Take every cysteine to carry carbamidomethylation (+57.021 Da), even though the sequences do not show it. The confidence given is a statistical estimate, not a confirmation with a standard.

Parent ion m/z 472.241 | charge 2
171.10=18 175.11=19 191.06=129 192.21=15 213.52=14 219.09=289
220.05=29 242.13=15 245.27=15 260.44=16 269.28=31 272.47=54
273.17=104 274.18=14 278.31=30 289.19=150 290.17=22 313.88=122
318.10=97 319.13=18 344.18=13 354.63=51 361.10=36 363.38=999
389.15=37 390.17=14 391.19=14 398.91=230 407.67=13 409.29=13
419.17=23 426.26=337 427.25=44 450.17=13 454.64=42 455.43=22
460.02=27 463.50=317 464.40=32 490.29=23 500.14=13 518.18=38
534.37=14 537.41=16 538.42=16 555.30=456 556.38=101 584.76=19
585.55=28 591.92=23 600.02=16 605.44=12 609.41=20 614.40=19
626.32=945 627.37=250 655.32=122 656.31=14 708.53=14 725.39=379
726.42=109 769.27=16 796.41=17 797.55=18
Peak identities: 191.06 -> a2 | 219.09 -> b2 | 278.31 -> y4^2 | 289.19 -> y2 | 313.88 -> y5^2 | 318.10 -> b3 | 363.38 -> y6^2 | 389.15 -> b4 | 398.91 -> y7^2 | 426.26 -> y3 | 427.25 -> y3 13C | 463.50 -> precursor-H2O^2 | 490.29 -> a5 | 518.18 -> b5 | 555.30 -> y4 | 556.38 -> y4 13C | 626.32 -> y5 | 627.37 -> y5 13C | 655.32 -> b6 | 656.31 -> b6 13C | 725.39 -> y6 | 726.42 -> y6 13C
Match: FAVAEHNR
Estimated confidence: secure
Other contenders: none found
Calculated mass: 942.4672 Da | Explained intensity: 84% | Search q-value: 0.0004 | Measured neutral mass: 942.467 Da

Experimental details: The sample was taken from Oryza sativa. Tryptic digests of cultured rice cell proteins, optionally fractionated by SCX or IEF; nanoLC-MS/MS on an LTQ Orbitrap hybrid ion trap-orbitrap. Sample details: material: undifferentiated cultured cells; extract: tryptic digest. The digest was prepared with trypsin. Mass spectrometer used: LTQ Orbitrap. MS2 resolution: low (0.5 m/z tolerance).